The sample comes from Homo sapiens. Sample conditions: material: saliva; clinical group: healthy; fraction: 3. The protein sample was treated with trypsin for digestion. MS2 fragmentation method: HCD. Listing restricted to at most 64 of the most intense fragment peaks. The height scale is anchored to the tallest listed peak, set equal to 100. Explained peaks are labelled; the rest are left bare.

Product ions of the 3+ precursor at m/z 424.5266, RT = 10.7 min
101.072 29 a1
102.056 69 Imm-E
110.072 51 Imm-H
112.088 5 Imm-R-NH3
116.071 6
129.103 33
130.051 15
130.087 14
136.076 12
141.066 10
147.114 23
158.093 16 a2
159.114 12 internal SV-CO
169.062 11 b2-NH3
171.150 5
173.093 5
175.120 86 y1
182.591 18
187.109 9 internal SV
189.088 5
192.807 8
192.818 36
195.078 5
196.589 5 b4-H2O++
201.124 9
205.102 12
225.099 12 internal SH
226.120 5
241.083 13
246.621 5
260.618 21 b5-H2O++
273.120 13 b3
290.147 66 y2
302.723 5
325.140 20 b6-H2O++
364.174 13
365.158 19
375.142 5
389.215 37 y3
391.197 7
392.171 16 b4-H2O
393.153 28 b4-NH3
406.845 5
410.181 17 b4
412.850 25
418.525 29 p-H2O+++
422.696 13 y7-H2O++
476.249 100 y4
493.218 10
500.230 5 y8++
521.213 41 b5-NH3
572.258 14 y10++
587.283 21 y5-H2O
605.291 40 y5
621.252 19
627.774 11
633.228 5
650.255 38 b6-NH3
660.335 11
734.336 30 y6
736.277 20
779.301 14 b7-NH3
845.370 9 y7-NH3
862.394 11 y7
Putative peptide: QGSHQEQ[Deamidated]SVDR (99%)
Modifications: deamidation on Q7 | Monoisotopic mass: 1270.5538 Da | Precursor mass error: +3.3 ppm | Share of listed intensity explained: 69% | Cleavages seen: 9 of 10 | Protein match: Filaggrin (FLG, P20930) | Stretches of unproven order: G2-S3